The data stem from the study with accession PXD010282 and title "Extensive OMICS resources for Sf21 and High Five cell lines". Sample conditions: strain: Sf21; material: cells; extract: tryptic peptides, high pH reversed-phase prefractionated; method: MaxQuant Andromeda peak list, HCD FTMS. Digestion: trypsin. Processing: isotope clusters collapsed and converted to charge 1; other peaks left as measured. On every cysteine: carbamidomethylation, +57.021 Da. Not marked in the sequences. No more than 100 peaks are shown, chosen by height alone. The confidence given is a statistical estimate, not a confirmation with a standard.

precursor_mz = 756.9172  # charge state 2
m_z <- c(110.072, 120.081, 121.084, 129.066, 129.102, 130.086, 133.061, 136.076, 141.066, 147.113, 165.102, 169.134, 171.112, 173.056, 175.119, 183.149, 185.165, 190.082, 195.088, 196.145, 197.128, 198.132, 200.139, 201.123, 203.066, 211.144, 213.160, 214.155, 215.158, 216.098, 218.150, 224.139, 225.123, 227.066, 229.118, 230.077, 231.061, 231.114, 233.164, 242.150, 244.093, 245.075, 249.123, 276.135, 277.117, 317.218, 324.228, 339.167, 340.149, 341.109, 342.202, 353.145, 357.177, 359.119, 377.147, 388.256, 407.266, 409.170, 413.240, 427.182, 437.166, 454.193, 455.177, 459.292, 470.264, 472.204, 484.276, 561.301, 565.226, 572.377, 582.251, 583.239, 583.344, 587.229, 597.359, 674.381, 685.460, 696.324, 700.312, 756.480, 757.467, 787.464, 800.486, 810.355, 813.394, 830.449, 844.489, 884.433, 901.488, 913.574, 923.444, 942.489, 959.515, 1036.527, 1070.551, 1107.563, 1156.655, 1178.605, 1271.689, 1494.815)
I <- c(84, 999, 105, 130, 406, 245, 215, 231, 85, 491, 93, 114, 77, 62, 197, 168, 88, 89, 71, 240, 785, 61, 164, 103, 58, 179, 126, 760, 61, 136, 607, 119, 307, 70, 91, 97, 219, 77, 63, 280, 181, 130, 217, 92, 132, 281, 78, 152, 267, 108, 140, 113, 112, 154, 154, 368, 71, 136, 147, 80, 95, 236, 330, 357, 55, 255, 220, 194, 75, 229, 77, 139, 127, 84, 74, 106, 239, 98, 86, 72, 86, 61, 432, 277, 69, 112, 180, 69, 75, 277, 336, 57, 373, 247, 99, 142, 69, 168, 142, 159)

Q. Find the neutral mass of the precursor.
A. With 1.00728 as the proton mass, (m/z − 1.00728) × 2 = 1511.820 Da.

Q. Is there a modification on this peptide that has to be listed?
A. No, there is none to report.

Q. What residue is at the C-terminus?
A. Lysine, symbol K.

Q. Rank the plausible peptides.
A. QLDDQLDLLAAVAK
How sure: 99%
Alternative assignments: none close

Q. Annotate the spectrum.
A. 129.10 (y1-H2O), 130.09 (y1-NH3), 147.11 (y1), 171.11 (internal-AV), 200.14 (y2-H2O), 201.12 (y2-NH3), 203.07 (internal-DD-CO), 214.16 (a2), 215.16 (a2 M+1), 216.10 (internal-DQ-CO), 218.15 (y2), 224.14 (b2-H2O), 225.12 (b2-NH3), 229.12 (internal-LD), 231.06 (internal-DD), 242.15 (b2), 244.09 (internal-DQ), 317.22 (y3), 339.17 (b3-H2O), 340.15 (b3-NH3), 342.20 (internal-LDL), 357.18 (b3), 359.12 (internal-DDQ), 388.26 (y4), 413.24 (internal-DLLA), 454.19 (b4-H2O), 455.18 (b4-NH3), 459.29 (y5), 470.26 (internal-QLDL), 472.20 (b4), 572.38 (y6), 582.25 (b5-H2O), 583.24 (b5-NH3), 685.46 (y7), 696.32 (b6-NH3), 800.49 (y8), 810.36 (b7-H2O), 913.57 (y9), 923.44 (b8-H2O), 1036.53 (b9-H2O), 1107.56 (b10-H2O), 1156.66 (y11), 1178.61 (b11-H2O), 1271.69 (y12)

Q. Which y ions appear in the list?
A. y1, y2, y3, y4, y5, y6, y7, y8, y9, y11 and y12.

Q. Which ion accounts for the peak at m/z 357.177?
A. You are looking at b3 at m/z 357.177, which corresponds to the first 3 residues (QLD), charge 1+.